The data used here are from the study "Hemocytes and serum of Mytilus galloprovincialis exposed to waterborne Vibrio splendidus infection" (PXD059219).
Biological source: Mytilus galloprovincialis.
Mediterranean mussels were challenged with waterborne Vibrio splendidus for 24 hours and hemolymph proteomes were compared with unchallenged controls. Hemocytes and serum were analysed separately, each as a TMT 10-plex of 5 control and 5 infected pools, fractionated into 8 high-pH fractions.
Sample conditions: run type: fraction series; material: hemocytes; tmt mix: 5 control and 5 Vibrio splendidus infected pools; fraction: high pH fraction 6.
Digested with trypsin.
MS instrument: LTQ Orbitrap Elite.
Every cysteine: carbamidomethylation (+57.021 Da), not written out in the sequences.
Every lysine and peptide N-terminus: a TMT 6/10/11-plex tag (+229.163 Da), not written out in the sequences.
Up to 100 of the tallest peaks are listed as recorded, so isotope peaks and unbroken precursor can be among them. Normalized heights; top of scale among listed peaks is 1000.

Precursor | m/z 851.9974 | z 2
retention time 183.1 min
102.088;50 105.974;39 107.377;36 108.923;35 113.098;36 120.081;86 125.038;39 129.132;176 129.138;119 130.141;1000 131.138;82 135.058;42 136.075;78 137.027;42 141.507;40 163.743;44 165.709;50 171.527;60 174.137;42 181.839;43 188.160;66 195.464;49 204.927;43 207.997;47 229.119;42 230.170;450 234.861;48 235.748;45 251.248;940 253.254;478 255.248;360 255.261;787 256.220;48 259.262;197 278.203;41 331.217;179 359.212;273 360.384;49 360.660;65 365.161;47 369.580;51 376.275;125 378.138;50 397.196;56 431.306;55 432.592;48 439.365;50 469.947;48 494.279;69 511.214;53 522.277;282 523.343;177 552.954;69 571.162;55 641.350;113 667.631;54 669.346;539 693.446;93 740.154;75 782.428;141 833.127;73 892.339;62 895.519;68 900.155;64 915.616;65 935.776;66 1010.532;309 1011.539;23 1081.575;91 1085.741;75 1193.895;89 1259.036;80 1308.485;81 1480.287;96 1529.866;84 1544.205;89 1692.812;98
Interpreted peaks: 376.28 y1, 523.34 y2, 693.45 y4, 359.21 b1, 522.28 b2, 669.35 b3, 782.43 b4, 895.52 b5, 1010.53 b6, 1081.58 b7, 331.22 a1, 494.28 a2, 641.35 a3, 120.08 F immonium, 136.08 Y immonium, 230.17 intact tag, 129.13 tag reporter, 129.14 tag reporter, 130.14 tag reporter, 131.14 tag reporter, 1011.54 b6 isotope
Top candidate: EYFIIDAVFK
ID confidence: 0.99
Chemical formula: C78[13C]8H129N13[15N]2O20 | Calculated monoisotopic mass: 1701.9747 Da | Precursor error: +3.2 ppm | Explained intensity: 44% | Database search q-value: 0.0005 | Protein match: Uncharacterized protein (MGAL_10B051171, A0A8B6FB57) | Observed mass: 1701.980 Da | Order not fixed by the main ion series: none